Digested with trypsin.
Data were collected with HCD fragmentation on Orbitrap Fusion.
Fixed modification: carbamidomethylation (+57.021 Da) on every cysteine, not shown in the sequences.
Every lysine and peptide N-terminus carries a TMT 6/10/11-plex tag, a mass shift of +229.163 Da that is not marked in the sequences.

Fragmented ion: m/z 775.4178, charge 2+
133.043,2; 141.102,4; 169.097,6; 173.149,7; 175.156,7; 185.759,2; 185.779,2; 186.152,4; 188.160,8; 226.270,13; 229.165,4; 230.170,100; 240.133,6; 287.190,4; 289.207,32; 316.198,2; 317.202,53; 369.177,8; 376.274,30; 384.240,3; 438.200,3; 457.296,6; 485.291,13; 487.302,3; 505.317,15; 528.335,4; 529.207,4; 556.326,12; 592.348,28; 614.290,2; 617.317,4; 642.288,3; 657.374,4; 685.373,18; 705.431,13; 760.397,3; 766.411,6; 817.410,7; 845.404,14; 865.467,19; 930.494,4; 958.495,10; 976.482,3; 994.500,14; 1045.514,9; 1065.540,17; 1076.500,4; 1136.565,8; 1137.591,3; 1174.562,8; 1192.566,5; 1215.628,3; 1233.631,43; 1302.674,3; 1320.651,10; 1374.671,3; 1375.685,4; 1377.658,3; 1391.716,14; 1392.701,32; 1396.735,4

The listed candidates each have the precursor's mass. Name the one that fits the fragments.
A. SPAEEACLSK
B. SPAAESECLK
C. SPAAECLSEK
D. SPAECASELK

The answer is C. Matched b and y ions per candidate: 8 for A, 12 for B, 18 for C and 10 for D.

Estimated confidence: very high, 99%
Identified fragments: y1 376.274, y2 505.317, y3 592.348, y4 705.431, y5 865.467, y6 994.500, y7 1065.540, y8 1136.565, y9 1233.631, y9^2 617.317, b1 317.202, b3 485.291, b4 556.326, b5 685.373, b6 845.404, b7 958.495, b8 1045.514, b9 1174.562, y2-H2O 487.302, y6-H2O 976.482, y9-H2O 1215.628, a1 289.207, a3 457.296, a4 528.335, a5 657.374, a6 817.410, a7 930.494, p-H2O^2 766.411, internal PA-CO 141.102, internal PA 169.097, internal PAA 240.133, internal PAAE 369.177, internal PAAEC 529.207, internal PAAECL 642.288, imm C(cam) 133.043, whole tag 230.170